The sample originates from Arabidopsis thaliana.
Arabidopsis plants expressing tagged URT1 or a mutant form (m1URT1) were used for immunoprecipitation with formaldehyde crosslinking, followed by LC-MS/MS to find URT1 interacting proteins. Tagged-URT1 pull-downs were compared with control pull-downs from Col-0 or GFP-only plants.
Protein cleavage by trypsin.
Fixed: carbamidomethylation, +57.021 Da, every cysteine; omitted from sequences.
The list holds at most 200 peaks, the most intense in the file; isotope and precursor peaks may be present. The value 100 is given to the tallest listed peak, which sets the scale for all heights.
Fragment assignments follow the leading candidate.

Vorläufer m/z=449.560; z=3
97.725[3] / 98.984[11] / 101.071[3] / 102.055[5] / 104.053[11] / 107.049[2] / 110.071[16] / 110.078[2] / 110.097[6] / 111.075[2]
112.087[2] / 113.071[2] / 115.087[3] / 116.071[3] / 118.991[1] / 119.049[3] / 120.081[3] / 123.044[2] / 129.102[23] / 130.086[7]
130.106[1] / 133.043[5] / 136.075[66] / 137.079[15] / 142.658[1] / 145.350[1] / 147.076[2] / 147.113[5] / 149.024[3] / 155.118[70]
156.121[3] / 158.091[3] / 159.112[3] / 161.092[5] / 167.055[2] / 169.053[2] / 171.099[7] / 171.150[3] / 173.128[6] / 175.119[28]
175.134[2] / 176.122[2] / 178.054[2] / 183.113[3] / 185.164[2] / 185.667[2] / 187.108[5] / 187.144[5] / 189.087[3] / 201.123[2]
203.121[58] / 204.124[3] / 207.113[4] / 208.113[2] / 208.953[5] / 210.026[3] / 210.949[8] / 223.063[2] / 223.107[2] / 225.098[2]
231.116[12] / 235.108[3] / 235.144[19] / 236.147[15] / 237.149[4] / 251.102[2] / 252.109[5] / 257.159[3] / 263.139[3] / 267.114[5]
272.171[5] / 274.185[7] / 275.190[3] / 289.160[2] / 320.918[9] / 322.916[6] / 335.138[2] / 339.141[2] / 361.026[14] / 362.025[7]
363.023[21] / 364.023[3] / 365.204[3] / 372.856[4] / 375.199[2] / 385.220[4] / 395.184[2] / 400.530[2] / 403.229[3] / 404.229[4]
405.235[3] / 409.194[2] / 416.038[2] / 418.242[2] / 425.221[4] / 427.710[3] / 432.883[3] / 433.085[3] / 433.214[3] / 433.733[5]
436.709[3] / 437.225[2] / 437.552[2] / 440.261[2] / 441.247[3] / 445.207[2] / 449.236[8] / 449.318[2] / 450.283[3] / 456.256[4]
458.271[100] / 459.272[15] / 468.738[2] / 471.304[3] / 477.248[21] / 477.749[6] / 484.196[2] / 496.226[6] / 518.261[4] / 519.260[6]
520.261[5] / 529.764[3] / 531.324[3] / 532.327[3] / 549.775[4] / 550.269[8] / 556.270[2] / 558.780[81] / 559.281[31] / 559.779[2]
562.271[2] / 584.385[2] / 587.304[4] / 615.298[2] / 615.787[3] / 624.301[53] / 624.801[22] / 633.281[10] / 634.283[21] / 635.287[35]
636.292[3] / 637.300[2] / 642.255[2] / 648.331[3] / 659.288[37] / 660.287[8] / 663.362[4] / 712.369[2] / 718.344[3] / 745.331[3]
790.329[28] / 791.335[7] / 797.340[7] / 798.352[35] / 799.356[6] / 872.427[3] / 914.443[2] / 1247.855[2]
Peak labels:
175.12	y1+ +R
274.19	y2+ +V
458.27	y4+ +PS
365.20	y6++ +RD
433.73	y7++ +H
477.25	y8++ +S
558.78	y9++ +Y
372.86	y9+++
624.30	y10++ +M
231.12	b2+ +VM
445.21	b7++
158.09	y1-NH3+
257.16	y2-NH3+
440.26	y4-H2O+
441.25	y4-NH3+
556.27	y5-NH3+
712.37	y6-NH3+
425.22	y7-NH3++
468.74	y8-NH3++
549.78	y9-H2O++
550.27	y9-NH3++
615.30	y10-H2O++
615.79	y10-NH3++
203.12	a2+
159.11	SV-CO internal
187.11	SV internal
223.11	YS-CO internal
225.10	SH internal
251.10	YS internal
409.19	HRD internal
496.23	SHRD internal
104.05	imm. M
110.07	imm. H
112.09	imm. R-NH3
136.08	imm. Y
111.08	imm. H isotope
137.08	imm. Y isotope
176.12	y1+ isotope
204.12	a2+ isotope
275.19	y2+ isotope
459.27	y4+ isotope
477.75	y8++ isotope
559.28	y9++ isotope
559.78	y9++ 2nd isotope
624.80	y10++ isotope
Leading candidate: VMYSHRDPSVR - 99%
PTMs: none
Chemical formula: C57H91N19O17S
Theoretical neutral mass: 1345.6561 Da
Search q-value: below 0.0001
Observed mass: 1345.658 Da
Stretches of unproven order: R6-D7, P8-S9